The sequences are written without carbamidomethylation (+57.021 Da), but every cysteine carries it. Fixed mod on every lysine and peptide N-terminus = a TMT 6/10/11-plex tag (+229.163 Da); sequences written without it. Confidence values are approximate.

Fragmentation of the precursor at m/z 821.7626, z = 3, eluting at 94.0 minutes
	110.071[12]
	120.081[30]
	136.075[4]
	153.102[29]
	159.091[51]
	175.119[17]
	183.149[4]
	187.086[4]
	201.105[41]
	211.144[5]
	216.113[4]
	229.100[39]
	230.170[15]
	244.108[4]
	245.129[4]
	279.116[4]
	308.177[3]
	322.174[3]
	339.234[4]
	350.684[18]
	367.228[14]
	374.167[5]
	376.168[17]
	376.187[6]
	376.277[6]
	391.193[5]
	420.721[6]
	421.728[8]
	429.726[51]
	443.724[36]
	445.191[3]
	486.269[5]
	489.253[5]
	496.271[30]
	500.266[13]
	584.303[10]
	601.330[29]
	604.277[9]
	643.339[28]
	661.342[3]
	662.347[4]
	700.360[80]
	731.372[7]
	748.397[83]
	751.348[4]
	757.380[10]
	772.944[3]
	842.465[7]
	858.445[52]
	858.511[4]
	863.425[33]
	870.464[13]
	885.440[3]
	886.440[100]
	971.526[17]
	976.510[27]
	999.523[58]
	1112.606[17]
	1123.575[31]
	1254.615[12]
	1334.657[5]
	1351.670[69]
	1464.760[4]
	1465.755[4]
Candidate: HEFGWIIPMFLDFPLSER
Estimated confidence: high, 99%
PTMs: only the fixed ones
Molecular formula: C116[13C]4H172N25[15N]O28S
Monoisotopic mass: 2462.2660 Da
Mass error: +0.0 ppm
Matched intensity: 86%
Bonds covered: 15 of 17
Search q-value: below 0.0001
Fragment matches:
y1 175.119
y3 391.193
y5 601.330
y6 748.397
y7 863.425
y8 976.510
y9 1123.575
y10 1254.615
y11 1351.670
y12 1464.760
b1 367.228
b2 496.271
b3 643.339
b3 2+ 322.174
b4 700.360
b4 2+ 350.684
b5 886.440
b5 2+ 443.724
b6 999.523
b6 2+ 500.266
b7 1112.606
b12 2+ 858.445
y3-NH3 374.167
y4-H2O 486.269
y5-NH3 584.303
y6-NH3 731.372
a1 339.234
a6 971.526
internal-IP-CO 183.149
internal-PM-CO 201.105
internal-IP 211.144
internal-GW-CO 216.113
internal-PM 229.100
internal-GW 244.108
internal-FP 245.129
internal-MF 279.116
internal-PMF 376.168
internal-FLD 376.187
internal-IPMF 489.253
internal-PMFLD 604.277
internal-PMFLDF 751.348
immonium H 110.071
immonium F 120.081
immonium W 159.091
cleaved tag 230.170
y12 M+1 1465.755

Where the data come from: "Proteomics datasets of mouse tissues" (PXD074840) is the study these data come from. Sample species: Mus musculus. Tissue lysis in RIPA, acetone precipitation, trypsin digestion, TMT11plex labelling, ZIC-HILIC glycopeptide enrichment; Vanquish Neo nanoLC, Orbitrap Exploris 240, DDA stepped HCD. Recorded for this sample: strain: C57BL/6N; sex: male and female mixed in TMT set. Enzyme: trypsin. Instrument: Orbitrap Exploris 240 (fragmentation by HCD).